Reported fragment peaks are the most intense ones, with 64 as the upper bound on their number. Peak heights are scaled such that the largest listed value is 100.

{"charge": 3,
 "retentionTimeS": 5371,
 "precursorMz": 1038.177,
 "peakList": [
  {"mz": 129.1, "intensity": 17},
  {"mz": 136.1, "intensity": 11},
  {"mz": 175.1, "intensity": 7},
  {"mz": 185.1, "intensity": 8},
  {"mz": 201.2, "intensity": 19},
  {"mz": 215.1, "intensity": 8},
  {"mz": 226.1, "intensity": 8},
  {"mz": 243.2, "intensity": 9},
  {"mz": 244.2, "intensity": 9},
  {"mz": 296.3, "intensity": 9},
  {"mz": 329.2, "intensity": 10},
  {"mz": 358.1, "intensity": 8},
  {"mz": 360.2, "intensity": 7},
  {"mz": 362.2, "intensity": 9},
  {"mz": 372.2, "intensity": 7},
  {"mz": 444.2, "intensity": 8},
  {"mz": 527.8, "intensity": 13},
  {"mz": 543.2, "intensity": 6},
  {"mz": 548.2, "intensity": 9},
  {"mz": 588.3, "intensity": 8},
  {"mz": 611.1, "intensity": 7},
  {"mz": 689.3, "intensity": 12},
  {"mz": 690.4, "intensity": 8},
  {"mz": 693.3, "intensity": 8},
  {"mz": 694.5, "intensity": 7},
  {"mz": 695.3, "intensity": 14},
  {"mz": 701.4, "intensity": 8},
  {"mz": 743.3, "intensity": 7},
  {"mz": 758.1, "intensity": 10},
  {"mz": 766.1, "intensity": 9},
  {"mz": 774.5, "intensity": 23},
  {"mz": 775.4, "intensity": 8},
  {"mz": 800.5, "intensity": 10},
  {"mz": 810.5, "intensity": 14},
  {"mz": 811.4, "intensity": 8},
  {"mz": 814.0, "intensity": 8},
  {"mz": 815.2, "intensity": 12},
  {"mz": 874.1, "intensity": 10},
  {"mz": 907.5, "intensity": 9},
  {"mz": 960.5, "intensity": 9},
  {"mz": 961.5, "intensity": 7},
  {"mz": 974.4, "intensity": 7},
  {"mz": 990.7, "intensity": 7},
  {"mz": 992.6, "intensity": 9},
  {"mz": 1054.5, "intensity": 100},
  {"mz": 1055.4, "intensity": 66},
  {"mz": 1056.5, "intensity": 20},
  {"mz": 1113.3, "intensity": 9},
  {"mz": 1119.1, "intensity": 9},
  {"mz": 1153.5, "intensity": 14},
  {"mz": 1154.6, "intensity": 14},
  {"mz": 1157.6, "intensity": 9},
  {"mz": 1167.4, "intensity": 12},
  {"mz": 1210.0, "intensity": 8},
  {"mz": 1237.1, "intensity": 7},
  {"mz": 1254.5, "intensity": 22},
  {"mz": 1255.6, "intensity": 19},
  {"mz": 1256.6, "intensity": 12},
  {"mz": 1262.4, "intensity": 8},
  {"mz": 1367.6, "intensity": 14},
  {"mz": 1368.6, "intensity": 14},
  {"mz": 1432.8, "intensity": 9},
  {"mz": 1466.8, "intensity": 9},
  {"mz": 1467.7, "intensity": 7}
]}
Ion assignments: 129.1: y1-H2O; 243.2: b2-NH3; 362.2: y3; 372.2: b3-NH3; 527.8: y9²⁺; 543.2: b5-H2O; 548.2: y5; 689.3: b6; 695.3: y6; 774.5: b15²⁺ or y14-H2O²⁺; 810.5: y7; 811.4: y7 M+1; 960.5: b9; 961.5: b9 M+1; 1054.5: y9; 1055.4: y9 M+1; 1153.5: y10; 1254.5: y11; 1255.6: y11 M+1; 1367.6: y12; 1368.6: y12 M+1; 1466.8: y13; 1467.7: y13 M+1
Peptide call: MKETAQSALGSDVNDVVITVPFDFGESQK
Assignment confidence: 90%
Other candidates: none
Formula: C135H214N34O48S
Calculated mass: 3111.5070 Da
Explained intensity: 53%
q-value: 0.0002
Order taken from the database: M1-Q6, S7-L9, G10-V16, P21-F22, G25-E26, S27-K29

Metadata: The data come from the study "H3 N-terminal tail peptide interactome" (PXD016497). The material is from Xenopus laevis. Conditions of this sample: material: egg extract; extract: biotinylated H3.3 N-terminal tail peptide pull-down, streptavidin beads. Cleavage enzyme: trypsin. Acquired on Orbitrap Fusion with HCD. Expect fragment mass errors of up to 0.5 m/z.